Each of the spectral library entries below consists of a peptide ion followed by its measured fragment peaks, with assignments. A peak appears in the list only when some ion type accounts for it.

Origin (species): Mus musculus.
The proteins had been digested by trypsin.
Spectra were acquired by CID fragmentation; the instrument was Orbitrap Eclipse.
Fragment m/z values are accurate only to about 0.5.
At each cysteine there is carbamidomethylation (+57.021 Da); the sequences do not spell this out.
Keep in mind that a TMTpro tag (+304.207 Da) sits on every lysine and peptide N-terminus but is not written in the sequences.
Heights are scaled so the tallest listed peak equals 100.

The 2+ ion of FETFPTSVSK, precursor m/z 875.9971
424.29 4 a1
451.33 11 y1
452.25 16 b1
538.35 31 y2
539.20 2 y2 isotope
553.32 3 a2
581.30 23 b2
637.37 8 y3
638.43 4 y3 isotope
654.32 2 a3
664.31 5 b3-H2O
682.42 28 b3
724.39 15 y4
801.41 14 a4
811.36 19 b4-H2O
812.46 3 b4-H2O isotope
825.54 5 y5
829.53 82 b4
866.98 11 parent-H2O++
904.61 5 y6-H2O
922.48 100 y6
923.66 19 y6 isotope
1027.50 8 b6
1069.59 23 y7
1070.69 6 y7 isotope
1096.65 5 b7-H2O
1114.56 7 b7
1170.68 24 y8
1171.67 5 y8 isotope
1195.63 18 b8-H2O
1196.66 2 b8-H2O isotope
1213.61 17 b8
1214.60 3 b8 isotope
1281.71 5 y9-H2O
1299.69 21 y9
Reliability: 99%

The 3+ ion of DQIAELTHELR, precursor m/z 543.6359
288.20 55 y2
384.71 24 y6++
417.22 24 y3
420.14 39 b1
431.29 24 b5++
484.93 30 y8++
548.31 35 b2
554.34 70 y4
555.27 12 y4 isotope
655.33 65 y5
661.45 62 b3
662.64 22 b3 isotope
671.47 100 b9++
727.85 24 b10++
768.40 29 y6
861.50 56 b5
897.49 39 y7
968.54 35 y8
Reliability: 99%

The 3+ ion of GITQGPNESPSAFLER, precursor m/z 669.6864
417.34 15 y3
475.38 11 b2
551.11 45 b8++
564.34 19 y4
576.14 12 b3
595.07 100 b9++
623.78 33 y11++
635.08 12 y5
652.57 79 y12++
704.26 36 b4
713.44 9 b12-H2O++
716.59 18 y13++
722.32 9 y6
761.29 19 b5
796.18 25 b13++
819.32 73 y7
889.41 8 y8-NH3
906.39 29 y8
1101.41 11 b8
1188.69 17 b9
Reliability: 99%

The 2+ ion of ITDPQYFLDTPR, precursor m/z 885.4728
373.20 20 y3
374.21 7 y3 isotope
390.29 9 a1
418.27 15 b1
519.20 7 b2
634.28 100 b3
635.34 39 b3 isotope
1136.57 68 y9
1352.58 7 y11
1397.65 13 b9
Reliability: 95%